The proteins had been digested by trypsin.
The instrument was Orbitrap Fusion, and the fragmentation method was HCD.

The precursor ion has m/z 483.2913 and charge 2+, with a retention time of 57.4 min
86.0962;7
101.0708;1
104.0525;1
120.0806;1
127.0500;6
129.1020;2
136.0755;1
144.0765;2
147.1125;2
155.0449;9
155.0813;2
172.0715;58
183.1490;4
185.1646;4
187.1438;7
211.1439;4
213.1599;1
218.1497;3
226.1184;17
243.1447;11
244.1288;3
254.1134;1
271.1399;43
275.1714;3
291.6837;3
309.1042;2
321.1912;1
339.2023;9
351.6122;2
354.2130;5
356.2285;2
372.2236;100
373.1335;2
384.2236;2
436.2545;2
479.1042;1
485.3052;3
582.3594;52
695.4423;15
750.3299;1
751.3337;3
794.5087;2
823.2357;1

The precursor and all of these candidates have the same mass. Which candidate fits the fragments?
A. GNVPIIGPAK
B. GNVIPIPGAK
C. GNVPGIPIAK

GNVIPIPGAK (B).

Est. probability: 99%
Ion assignments: 86.0962: immonium L/I, 129.1020: y1-H2O, 144.0765: a2, 147.1125: y1, 155.0449: b2-NH3, 155.0813: int PG, 172.0715: b2, 183.1490: int IP-CO, 185.1646: int VI-CO, 211.1439: int IP, 213.1599: int VI, 218.1497: y2, 226.1184: int PGA, 243.1447: a3, 254.1134: b3-NH3, 271.1399: b3, 275.1714: y3, 291.6837: y6(2+), 339.2023: int IPGA, 354.2130: y4-H2O, 356.2285: a4, 372.2236: y4, 384.2236: b4, 436.2545: int PIPGA, 485.3052: y5, 582.3594: y6, 695.4423: y7, 794.5087: y8